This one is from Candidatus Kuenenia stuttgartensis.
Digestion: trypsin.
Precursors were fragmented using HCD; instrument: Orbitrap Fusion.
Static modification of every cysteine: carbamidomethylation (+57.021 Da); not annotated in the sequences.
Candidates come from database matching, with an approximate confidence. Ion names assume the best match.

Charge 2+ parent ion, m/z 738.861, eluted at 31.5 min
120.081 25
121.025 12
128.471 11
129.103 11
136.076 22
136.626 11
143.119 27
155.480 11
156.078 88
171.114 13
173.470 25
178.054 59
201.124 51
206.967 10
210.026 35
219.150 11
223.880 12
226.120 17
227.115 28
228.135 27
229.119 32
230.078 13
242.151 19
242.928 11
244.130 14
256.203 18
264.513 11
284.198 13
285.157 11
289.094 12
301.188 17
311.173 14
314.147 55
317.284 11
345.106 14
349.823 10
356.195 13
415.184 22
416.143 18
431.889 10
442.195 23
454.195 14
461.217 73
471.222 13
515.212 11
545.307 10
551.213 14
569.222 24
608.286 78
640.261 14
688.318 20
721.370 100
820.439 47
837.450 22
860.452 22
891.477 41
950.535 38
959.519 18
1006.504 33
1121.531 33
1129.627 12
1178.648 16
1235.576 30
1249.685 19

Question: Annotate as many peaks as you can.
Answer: {"120.08": "immonium F", "143.12": "internal GL-CO", "156.08": "y1", "171.11": "internal GL", "227.12": "y2", "228.14": "internal LN", "230.08": "internal ND", "242.15": "b3", "284.20": "internal AVL", "285.16": "internal GLN", "314.15": "y3", "345.11": "internal NDD", "356.20": "b4", "416.14": "internal NDDA", "454.20": "b5-NH3", "461.22": "y4", "471.22": "b5", "569.22": "b6-NH3", "608.29": "y5", "640.26": "b7-NH3", "721.37": "y6", "820.44": "y7", "891.48": "y8", "1006.50": "y9", "1121.53": "y10", "1235.58": "y11"}

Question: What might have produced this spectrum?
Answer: AGLNDDAVLFFSAH (firm)

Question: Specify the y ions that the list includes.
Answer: y1, y2, y3, y4, y5, y6, y7, y8, y9, y10 and y11.

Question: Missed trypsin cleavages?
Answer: The peptide contains none.

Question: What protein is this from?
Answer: Putative PQQ biosynthesis protein C (pqqC, Q1PYI1, Kuenenia stuttgartiensis), residues 171 to 184.